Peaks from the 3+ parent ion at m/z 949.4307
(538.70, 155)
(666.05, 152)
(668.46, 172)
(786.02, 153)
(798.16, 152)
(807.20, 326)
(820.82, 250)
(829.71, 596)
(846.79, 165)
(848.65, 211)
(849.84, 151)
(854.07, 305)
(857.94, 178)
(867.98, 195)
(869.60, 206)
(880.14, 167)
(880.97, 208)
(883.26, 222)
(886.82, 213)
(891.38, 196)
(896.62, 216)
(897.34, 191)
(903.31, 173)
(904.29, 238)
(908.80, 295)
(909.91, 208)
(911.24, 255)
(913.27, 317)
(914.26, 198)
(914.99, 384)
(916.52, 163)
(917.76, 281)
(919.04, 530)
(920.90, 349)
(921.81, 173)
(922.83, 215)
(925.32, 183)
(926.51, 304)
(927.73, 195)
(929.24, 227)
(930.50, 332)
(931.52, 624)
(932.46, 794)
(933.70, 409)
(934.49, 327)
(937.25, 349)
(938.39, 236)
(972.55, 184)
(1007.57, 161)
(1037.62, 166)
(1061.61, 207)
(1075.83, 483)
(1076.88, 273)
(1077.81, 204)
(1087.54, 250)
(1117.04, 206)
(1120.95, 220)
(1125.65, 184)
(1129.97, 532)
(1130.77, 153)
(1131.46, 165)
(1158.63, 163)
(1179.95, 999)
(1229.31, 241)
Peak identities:
807.20,y13++
1117.04,b21++
1129.97,y20++
Top hit: DGAM(ox)VVSDNGGSKPNYYPNSYDNLPR (0.75)

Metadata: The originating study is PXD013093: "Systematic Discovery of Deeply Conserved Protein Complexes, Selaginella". Source species: Selaginella moellendorffii. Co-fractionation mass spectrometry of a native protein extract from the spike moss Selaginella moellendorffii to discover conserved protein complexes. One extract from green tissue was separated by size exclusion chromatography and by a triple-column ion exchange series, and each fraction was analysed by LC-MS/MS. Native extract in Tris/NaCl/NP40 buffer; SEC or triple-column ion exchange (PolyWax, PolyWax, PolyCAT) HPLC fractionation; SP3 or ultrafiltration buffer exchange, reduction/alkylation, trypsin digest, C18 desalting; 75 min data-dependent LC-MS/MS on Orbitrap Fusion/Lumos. Peptides were produced with trypsin as the protease. What were the spectra measured on? Orbitrap Fusion Lumos. Fragment tolerance: 0.5 m/z.